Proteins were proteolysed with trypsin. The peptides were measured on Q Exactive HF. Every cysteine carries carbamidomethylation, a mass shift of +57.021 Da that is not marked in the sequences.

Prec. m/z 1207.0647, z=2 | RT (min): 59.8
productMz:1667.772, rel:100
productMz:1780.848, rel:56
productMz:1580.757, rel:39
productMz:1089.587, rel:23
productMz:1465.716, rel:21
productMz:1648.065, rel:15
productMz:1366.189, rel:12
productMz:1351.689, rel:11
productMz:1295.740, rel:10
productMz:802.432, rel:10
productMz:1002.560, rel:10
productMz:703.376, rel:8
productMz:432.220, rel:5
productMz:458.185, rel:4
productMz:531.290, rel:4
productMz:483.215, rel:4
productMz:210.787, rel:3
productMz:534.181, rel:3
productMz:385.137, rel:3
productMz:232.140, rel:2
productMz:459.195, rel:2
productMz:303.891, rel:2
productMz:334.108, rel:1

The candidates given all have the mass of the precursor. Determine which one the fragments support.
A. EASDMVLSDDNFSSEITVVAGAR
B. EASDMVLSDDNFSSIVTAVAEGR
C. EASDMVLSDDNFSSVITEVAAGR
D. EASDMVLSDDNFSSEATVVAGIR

B
Matched fragment ions of the b and y series: 7 for A, 12 for B, 9 for C and 7 for D.

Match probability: 99%
Marked peaks: y(2) (232.14), internal-SDM (334.11), b(4)-H2O (385.14), y(4) (432.22), y(5) (531.29), b(5) (534.18), y(7) (703.38), y(8) (802.43), y(10) (1002.56), y(11) (1089.59), y(14) (1465.72), y(15) (1580.76), y(16) (1667.77), y(17) (1780.85)